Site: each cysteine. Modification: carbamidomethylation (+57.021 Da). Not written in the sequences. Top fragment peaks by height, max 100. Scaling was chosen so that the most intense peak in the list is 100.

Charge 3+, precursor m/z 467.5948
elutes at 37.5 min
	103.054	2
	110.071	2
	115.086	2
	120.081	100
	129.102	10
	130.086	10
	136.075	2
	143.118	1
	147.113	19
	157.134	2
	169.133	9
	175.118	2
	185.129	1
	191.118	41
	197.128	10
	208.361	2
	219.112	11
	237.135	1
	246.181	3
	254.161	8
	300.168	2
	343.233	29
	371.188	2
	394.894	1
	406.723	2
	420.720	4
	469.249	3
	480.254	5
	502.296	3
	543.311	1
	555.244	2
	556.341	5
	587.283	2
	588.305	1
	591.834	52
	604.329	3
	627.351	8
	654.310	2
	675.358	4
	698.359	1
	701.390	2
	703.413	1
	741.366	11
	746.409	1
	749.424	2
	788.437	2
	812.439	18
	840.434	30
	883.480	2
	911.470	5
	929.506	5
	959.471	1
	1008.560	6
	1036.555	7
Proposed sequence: FAPRPEFGGVPVK, probability 0.99
Modifications: none
Theoretical neutral mass: 1399.7612 Da
Cleavages seen: 10 of 12
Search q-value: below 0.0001
Marked peaks: 120.081: Imm-F, 129.102: y1-H2O, 130.086: y1-NH3, 147.113: y1, 169.133: int. VP-CO, 191.118: a2, 197.128: int. VP, 219.112: b2, 246.181: y2, 254.161: int. PR, 343.233: y3, 394.894: y11^3, 480.254: int. PRPE, 543.311: y10^2, 556.341: y6, 587.283: int. PEFGGV, 591.834: y11^2, 627.351: y12^2, 698.359: b6, 703.413: y7, 929.506: y9, 959.471: b9

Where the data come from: The specimen is from Amycolatopsis mediterranei S699. The sample: material: cells. Digestion enzyme: trypsin. Mass spectrometer used: Q Exactive.